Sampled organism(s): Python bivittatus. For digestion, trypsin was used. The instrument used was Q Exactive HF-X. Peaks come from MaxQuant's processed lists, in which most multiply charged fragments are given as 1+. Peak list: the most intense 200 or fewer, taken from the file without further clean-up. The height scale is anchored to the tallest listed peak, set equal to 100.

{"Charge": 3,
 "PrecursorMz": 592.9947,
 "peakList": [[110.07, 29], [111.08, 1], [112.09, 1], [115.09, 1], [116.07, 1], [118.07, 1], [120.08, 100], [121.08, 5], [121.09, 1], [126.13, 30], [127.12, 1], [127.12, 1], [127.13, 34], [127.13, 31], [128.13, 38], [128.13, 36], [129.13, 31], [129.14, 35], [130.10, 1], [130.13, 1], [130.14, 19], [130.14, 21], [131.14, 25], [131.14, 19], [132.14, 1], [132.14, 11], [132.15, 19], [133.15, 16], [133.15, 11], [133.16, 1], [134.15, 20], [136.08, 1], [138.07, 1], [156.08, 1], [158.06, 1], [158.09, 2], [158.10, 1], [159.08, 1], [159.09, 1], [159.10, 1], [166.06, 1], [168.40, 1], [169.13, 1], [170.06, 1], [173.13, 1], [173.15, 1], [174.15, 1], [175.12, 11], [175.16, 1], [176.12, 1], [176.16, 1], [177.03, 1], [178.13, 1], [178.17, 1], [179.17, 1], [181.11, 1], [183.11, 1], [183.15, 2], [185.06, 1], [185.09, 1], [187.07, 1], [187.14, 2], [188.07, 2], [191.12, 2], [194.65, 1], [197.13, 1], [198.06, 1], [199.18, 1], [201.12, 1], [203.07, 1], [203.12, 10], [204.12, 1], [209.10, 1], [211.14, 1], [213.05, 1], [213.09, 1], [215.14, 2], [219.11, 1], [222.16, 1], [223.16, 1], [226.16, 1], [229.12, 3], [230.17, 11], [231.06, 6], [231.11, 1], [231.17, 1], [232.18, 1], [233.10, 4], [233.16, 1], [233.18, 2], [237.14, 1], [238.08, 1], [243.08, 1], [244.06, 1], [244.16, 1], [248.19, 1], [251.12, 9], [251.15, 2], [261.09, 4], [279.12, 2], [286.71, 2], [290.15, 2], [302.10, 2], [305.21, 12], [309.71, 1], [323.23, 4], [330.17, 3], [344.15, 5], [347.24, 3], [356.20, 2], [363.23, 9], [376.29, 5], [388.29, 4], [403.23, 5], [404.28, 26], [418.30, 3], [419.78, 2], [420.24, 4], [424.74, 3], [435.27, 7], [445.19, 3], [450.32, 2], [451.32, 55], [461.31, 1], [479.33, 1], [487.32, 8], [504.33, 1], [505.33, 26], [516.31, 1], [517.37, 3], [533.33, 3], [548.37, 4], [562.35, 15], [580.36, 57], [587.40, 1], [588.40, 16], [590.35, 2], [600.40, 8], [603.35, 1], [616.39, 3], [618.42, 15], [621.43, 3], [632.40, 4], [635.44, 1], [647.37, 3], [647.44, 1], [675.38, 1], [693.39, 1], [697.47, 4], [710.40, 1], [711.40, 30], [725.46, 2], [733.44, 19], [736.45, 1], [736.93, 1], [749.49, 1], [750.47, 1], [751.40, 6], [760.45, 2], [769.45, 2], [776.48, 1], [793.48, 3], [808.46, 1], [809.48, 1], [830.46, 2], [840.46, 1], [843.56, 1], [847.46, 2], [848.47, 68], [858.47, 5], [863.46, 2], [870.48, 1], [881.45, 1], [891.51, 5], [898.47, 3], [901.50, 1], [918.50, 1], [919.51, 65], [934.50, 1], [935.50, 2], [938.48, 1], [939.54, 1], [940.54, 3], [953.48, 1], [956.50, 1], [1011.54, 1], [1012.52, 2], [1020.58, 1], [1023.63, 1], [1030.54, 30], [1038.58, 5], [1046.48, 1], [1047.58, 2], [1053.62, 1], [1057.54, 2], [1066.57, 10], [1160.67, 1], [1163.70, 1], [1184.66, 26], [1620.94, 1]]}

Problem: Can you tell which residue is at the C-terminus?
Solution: It is lysine (K).

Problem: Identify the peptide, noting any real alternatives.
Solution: (tmtpro)-VTLDDAFMEK(tmtpro) (prob. 99%)

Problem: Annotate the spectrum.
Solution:
* 120.08 = imm(F)
* 848.47 = b5
* 919.51 = b6
* 580.36 = y2
* 451.32 = y1
* 128.13 = tag reporter
* 128.13 = tag reporter
* 129.14 = tag reporter
* 127.13 = tag reporter
* 129.13 = tag reporter
* 127.13 = tag reporter
* 711.40 = y3
* 126.13 = tag reporter
* 505.33 = b2
* 404.28 = b1
* 131.14 = tag reporter
* 130.14 = tag reporter
* 134.15 = tag reporter
* 132.15 = tag reporter
* 130.14 = tag reporter
* 733.44 = b4
* 131.14 = tag reporter
* 133.15 = tag reporter
* 562.35 = y2-H2O
* 618.42 = b3
* 305.21 = cleaved tag
* 132.14 = tag reporter
* 133.15 = tag reporter
* 1066.57 = b7
* 251.12 = FM-CO internal
* 487.32 = b2-H2O
* 600.40 = b3-H2O
* 231.06 = DD internal
* 858.47 = y4
* 891.51 = a6
* 344.15 = LDD internal
* 376.29 = a1
* 1038.58 = a7
* 121.08 = imm(F) isotope
* 233.10 = ME-CO internal
* 261.09 = ME internal
* 330.17 = TLD internal
* 229.12 = LD internal
* 445.19 = TLDD internal
* 279.12 = FM internal
* 302.10 = DDA internal
* 215.14 = TL internal
* 356.20 = y3^2
* 830.46 = b5-H2O
* 187.14 = TL-CO internal
* 191.12 = AF-CO internal
* 901.50 = b6-H2O
* 159.08 = DA-CO internal
* 226.16 = y1^2
* 201.12 = LD-CO internal
* 693.39 = y3-H2O
* 203.07 = DD-CO internal
* 219.11 = AF internal
* 187.07 = DA internal
* 243.08 = ME-H2O internal
* 132.14 = tag reporter
* 127.12 = tag reporter
* 133.16 = tag reporter
* 127.12 = tag reporter
* 840.46 = y4-H2O
* 130.13 = tag reporter
* 197.13 = TL-H2O internal

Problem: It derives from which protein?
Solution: Pyruvate kinase (PKM, A0A9F2Q4F9), residues 137 to 146.

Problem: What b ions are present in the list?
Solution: b1, b2, b3, b4, b5, b6 and b7.